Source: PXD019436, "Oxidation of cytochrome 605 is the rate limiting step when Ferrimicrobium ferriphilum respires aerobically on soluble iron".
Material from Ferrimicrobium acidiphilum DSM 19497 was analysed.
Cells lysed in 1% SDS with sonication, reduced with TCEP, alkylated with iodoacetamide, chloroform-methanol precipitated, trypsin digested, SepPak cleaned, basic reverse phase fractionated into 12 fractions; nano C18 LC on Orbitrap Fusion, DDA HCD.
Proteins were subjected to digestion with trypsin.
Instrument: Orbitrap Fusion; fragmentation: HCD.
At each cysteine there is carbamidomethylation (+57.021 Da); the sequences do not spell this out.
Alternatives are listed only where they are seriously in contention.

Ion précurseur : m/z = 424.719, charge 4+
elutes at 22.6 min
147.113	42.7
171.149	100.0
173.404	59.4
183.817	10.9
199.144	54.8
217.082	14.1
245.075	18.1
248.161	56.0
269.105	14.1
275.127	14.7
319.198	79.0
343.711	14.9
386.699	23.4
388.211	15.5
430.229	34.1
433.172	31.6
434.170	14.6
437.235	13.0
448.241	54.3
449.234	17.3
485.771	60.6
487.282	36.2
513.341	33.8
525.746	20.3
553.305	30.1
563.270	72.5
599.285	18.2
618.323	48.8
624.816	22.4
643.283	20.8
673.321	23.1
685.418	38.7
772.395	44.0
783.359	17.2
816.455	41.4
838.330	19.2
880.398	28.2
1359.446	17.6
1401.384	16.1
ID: VVVIHHMPGYDEATK (0.99)
PTMs: none | Formula: C76H118N20O22S | Calculated mass: 1694.8450 Da | Explained intensity: 67% | Backbone bonds with an ion: 11 of 14 | Species: Ferrimicrobium acidiphilum | Precursor neutral mass: 1694.847 Da | Cleavage: one end was not made by the enzyme | Residues the ladder does not order: V3-I4
Peak labels:
* 171.149 = a2+
* 319.198 = y3+
* 563.270 = y5+
* 485.771 = b9++
* 248.161 = y2+
* 199.144 = b2+
* 448.241 = y4+
* 147.113 = y1+
* 816.455 = b7+
* 685.418 = b6+
* 487.282 = internal VIHH
* 430.229 = y4-H2O+
* 433.172 = internal PGYD
* 880.398 = y8+
* 624.816 = b11++
* 643.283 = y11++
* 245.075 = internal DE
* 783.359 = y7+
* 388.211 = internal IHH
* 275.127 = internal HH
* 217.082 = internal DE-CO
* 269.105 = internal HM